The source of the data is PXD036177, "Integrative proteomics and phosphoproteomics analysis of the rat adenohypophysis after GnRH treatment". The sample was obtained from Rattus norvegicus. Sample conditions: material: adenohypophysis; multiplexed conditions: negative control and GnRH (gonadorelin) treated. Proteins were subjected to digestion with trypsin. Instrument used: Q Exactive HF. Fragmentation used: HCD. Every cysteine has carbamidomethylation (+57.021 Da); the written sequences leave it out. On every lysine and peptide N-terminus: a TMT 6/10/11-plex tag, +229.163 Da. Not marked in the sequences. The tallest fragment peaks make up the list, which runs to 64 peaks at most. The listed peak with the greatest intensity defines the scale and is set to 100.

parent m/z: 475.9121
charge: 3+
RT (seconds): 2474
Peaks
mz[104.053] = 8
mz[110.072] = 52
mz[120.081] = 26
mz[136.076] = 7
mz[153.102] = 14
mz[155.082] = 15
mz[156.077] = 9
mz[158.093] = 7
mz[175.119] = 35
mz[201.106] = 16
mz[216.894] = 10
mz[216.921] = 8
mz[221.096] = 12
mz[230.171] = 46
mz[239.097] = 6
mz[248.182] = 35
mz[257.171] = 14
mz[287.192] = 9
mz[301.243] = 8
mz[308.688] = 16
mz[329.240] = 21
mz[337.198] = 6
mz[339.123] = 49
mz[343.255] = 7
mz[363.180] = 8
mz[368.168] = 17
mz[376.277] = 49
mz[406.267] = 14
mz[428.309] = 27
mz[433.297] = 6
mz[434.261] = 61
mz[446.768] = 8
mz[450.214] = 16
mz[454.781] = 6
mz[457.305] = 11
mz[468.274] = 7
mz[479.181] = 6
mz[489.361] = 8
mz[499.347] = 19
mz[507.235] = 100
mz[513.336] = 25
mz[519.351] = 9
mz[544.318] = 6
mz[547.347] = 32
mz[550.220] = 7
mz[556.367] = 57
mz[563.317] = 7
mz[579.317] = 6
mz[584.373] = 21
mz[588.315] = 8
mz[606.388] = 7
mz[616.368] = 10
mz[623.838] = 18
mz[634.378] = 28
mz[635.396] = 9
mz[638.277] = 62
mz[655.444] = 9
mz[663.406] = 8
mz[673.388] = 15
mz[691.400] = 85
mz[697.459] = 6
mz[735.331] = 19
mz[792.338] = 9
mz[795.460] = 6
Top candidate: GFLSGPMGSGMR (99%)
Mods: only the fixed ones
Monoisotopic mass: 1424.7107 Da
Explained intensity: 50%
Backbone bonds with an ion: 10 of 11
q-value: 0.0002
Measured neutral mass: 1424.714 Da
Residues the ladder does not order: G10-M11
Peak assignments: 104.05 M immonium; 120.08 F immonium; 155.08 int(GP); 158.09 y1-17; 175.12 y1; 230.17 cleaved tag; 287.19 b1; 363.18 y3; 368.17 y7^2+; 406.27 a2; 434.26 b2; 450.21 y4; 507.24 y5; 519.35 a3; 547.35 b3; 616.37 b4-18; 634.38 b4; 638.28 y6; 663.41 a5; 673.39 b5-18; 691.40 b5; 735.33 y7